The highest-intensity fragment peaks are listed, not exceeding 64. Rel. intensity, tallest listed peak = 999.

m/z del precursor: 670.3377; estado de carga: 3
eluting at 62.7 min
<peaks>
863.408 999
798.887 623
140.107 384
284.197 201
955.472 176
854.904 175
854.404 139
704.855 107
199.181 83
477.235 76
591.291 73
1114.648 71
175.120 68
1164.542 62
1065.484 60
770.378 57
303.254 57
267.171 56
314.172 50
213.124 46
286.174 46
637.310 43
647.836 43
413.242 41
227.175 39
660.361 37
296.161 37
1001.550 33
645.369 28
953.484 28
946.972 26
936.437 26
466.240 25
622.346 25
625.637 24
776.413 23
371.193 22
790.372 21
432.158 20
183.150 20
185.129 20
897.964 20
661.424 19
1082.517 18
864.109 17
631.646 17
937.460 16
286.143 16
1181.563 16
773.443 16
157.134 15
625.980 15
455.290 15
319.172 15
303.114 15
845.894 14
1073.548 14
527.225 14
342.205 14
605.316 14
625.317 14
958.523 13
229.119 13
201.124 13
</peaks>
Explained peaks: y1 = 175.120, int VE-CO = 201.124, int VE = 229.119, b2-NH3 = 267.171, b2 = 284.197, int K[+56.0262]E-H2O = 296.161, int GMN = 303.114, int K[+56.0262]E = 314.172, y3 = 319.172, int IVE = 342.205, int K[+56.0262]EG = 371.193, b3 = 413.242, int EGMN = 432.158, y4 = 466.240, y8++ = 477.235, y10++ = 591.291, y5-NH3 = 605.316, y5 = 622.346, y11++ = 647.836, y12++ = 704.855, y13++ = 770.378, y14-NH3++ = 790.372, y14++ = 798.887, y15-H2O++ = 854.404, y15-NH3++ = 854.904, y15++ = 863.408, y8-NH3 = 936.437, y16-NH3++ = 946.972, y16++ = 955.472, y9-NH3 = 1065.484, y9 = 1082.517, y10-NH3 = 1164.542, y10 = 1181.563
Likeliest peptide: VK[+56.0262]EGMNIVEAMERFGSR (prob. 90%)
Calculated mass: 2007.9870 Da
Mass error: +2.1 ppm
Share of listed intensity explained: 73%
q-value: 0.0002
Protein match: Peptidyl-prolyl cis-trans isomerase A (PPIA, P62937)
Taxon: Homo sapiens
Measured neutral mass: 2007.991 Da
Order taken from the database: A10-E12, G15-S16

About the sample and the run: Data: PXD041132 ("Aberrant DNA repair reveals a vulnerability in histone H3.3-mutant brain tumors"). Sample: Homo sapiens. Experimental condition: strain: U2OS; material: cells (histone gel bands from total extract). Proteins were cut into peptides with trypsin. Fragmentation: HCD; instrument: Q Exactive HF.